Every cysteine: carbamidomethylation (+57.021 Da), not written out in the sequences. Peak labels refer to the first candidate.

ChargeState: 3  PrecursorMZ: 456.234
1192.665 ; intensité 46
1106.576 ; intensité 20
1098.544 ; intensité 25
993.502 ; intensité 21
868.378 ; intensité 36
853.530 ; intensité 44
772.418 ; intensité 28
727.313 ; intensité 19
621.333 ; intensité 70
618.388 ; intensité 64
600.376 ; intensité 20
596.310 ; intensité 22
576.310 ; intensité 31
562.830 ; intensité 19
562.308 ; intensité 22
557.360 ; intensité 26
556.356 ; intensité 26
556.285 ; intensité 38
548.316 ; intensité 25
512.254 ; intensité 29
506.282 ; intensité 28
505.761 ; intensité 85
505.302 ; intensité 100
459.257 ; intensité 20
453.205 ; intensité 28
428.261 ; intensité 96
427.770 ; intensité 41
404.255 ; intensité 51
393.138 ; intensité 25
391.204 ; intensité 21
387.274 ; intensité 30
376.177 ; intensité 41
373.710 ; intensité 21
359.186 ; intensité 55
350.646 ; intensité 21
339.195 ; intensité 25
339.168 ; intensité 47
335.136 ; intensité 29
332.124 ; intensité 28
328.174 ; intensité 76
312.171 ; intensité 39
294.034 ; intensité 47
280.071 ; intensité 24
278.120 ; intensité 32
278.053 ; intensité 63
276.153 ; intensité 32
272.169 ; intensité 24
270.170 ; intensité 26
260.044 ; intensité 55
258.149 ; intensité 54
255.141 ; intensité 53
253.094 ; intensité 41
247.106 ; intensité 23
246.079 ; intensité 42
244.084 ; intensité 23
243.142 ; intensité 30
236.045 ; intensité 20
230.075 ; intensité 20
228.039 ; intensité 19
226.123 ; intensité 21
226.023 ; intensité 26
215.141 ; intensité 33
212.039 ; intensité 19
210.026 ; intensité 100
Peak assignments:
258.15 y2-H2O
339.17 b4-H2O
404.26 y3
505.30 y4
505.76 y8 2+
562.31 y9 2+
600.38 y5-H2O
618.39 y5
993.50 y8-NH3
1106.58 y9-NH3
Top candidate: EGGIDNYLTKEK, probability 99%
Formula: C59H95N15O22 | Theoretical neutral mass: 1365.6776 Da | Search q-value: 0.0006 | Organism: Saccharomyces cerevisiae | Measured neutral mass: 1365.680 Da

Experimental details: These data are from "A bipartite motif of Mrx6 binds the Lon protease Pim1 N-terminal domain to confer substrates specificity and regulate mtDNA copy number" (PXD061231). This one is from Saccharomyces cerevisiae. Conditions of this sample: material: mitochondria. enzyme=trypsin. The instrument in this experiment was impact II. Charge deconvolution was applied to those fragments whose charge was readable.